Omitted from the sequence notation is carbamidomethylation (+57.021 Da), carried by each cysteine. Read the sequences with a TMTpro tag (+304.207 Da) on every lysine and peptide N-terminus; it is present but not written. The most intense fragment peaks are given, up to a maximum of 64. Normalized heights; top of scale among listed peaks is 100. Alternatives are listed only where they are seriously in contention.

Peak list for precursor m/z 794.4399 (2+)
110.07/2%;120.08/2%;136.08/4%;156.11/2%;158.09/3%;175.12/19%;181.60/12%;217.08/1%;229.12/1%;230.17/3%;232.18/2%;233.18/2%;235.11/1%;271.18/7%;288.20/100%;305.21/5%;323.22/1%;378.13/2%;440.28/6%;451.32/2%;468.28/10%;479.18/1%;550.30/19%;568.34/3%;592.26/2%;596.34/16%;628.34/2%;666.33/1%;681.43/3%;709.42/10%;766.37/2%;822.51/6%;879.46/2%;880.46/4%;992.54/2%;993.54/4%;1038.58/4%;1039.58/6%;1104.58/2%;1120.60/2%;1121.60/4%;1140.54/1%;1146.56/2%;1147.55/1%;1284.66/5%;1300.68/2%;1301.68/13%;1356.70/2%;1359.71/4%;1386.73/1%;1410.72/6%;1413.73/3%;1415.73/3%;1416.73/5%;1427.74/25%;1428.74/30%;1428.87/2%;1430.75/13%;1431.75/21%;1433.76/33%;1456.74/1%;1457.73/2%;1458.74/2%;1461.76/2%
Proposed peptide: YQILTDFDIR
Estimated confidence: firm
Formula: C67[13C]7H115N15[15N]2O21
Theoretical neutral mass: 1586.8629 Da
Precursor mass error: +1.5 ppm
Species: Mus musculus
Neutral mass: 1586.865 Da
Annotation: imm(F) (120.08); imm(Y) (136.08); y1-NH3 (158.09); y1 (175.12); internal TD (217.08); internal DI (229.12); y2-NH3 (271.18); y2 (288.20); whole tag (305.21); internal DFD (378.13); a1 (440.28); b1 (468.28); internal TDFD (479.18); y4 (550.30); a2 (568.34); b2 (596.34); a3 (681.43); b3 (709.42); y6 (766.37); b4 (822.51); y7 (879.46); y8 (992.54); b6 (1038.58); y9 (1120.60); b8 (1300.68)

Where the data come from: organism=Mus musculus. The sample: multiplex: pooled TMTpro-16plex channels of mixed experimental conditions. Protease used: trypsin. Measured on Orbitrap Eclipse (HCD).